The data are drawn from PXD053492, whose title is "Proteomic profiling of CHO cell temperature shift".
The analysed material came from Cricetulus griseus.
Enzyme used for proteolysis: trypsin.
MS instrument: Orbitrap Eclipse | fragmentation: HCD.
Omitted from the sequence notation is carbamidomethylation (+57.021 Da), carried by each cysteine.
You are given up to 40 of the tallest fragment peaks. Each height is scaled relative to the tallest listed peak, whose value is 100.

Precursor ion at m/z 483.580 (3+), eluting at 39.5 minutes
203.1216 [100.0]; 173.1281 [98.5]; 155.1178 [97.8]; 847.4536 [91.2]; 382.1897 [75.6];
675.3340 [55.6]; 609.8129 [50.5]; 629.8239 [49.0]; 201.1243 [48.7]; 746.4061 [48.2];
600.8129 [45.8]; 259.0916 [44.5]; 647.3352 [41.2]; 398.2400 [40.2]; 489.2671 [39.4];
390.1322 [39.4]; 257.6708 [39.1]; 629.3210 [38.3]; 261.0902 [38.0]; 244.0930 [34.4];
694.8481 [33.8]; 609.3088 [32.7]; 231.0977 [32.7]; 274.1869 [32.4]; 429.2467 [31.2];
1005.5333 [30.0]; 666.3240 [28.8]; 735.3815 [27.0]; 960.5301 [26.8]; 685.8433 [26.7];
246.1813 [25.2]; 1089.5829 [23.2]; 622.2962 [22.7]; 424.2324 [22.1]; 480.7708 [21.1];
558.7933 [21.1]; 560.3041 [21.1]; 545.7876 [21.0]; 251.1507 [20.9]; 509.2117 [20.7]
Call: VMEEITVEKNEK
Est. probability: 99%
Next best: none found
Elemental formula: C61H105N15O23S | Monoisotopic mass: 1447.7228 Da | Intensity explained: 39% | Protein: Zona occludens protein 1 (Tjp1, A0A9J7JLA0) | Observed mass: 1447.718 Da | Residues whose order the peaks leave open: E8-K12
Assignments: a2 (203.1216); internal-MEE (390.1322); y7++ (424.2324); y8++ (480.7708); y10-H2O++ (600.8129); y10++ (609.8129); y5-H2O (629.3210); y5 (647.3352); y11-H2O++ (666.3240); y11++ (675.3340); y6 (746.4061); y7 (847.4536); y8 (960.5301); y9 (1089.5829)